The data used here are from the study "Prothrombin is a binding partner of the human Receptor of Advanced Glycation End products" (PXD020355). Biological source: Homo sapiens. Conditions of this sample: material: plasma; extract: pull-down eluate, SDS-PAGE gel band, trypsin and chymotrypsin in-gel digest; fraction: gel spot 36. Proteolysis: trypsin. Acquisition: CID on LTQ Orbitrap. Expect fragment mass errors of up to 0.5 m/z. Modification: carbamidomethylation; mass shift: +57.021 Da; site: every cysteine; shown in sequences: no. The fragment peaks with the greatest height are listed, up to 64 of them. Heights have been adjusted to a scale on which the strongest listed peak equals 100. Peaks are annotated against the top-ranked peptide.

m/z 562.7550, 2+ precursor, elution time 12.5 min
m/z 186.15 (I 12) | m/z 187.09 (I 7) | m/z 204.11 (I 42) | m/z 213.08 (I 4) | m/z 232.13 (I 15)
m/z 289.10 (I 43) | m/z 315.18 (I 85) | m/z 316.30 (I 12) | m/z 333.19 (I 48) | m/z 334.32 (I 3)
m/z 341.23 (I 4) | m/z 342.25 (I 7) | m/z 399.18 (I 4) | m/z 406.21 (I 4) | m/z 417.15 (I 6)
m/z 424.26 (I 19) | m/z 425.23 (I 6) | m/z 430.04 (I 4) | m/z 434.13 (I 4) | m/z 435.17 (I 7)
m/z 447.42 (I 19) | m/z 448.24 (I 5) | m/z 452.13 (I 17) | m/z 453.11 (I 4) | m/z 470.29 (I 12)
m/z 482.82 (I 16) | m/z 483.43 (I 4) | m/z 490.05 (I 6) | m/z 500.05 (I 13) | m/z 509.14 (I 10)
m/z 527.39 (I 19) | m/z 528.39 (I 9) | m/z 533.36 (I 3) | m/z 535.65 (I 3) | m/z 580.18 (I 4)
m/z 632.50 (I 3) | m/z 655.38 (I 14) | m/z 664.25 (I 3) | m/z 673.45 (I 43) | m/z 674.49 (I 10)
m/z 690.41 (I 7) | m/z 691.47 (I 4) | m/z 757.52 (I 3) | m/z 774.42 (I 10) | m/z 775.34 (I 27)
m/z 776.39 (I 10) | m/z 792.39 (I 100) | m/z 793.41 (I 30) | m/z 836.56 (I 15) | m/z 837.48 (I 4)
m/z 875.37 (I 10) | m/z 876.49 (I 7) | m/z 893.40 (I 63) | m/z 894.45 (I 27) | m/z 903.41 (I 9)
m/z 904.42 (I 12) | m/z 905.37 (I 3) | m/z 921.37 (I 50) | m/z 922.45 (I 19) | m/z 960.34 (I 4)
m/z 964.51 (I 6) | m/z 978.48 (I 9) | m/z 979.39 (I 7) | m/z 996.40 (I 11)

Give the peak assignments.
- 186.15: y2-H2O+
- 204.11: y2+ or a2+
- 232.13: b2+
- 289.10: b3+
- 315.18: y3-H2O+
- 333.19: y3+
- 424.26: a4+
- 434.13: b4-H2O+
- 435.17: b4-NH3+
- 447.42: y8++
- 448.24: y4+
- 452.13: b4+
- 453.11: b4+ 13C
- 482.82: y9++
- 580.18: b5+
- 655.38: y6-H2O+
- 673.45: y6+
- 674.49: y6+ 13C
- 774.42: b7-H2O+
- 775.34: b7-NH3+
- 776.39: b7-NH3+ 13C
- 792.39: b7+
- 793.41: b7+ 13C
- 836.56: y7+
- 837.48: y7+ 13C
- 875.37: y8-H2O+
- 893.40: y8+
- 894.45: y8+ 13C
- 903.41: b8-H2O+
- 904.42: b8-NH3+
- 905.37: b8-NH3+ 13C
- 921.37: b8+
- 922.45: b8+ 13C
- 960.34: b9-H2O+
- 964.51: y9+
- 978.48: b9+

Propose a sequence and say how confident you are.
CAGYKPDEGK (confidence 99%)

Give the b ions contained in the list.
b2, b3, b4, b5, b7, b8 and b9.

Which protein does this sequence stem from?
Prothrombin (F2, P00734), residues 550 to 559.

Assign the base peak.
The peak at m/z 792.39 comes from b7+, that is, the first 7 residues (CAGYKPD), charge 1+.

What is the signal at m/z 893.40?
The ion observed at m/z 893.40 is y8+. It represents the last 8 residues (GYKPDEGK), charge 1+.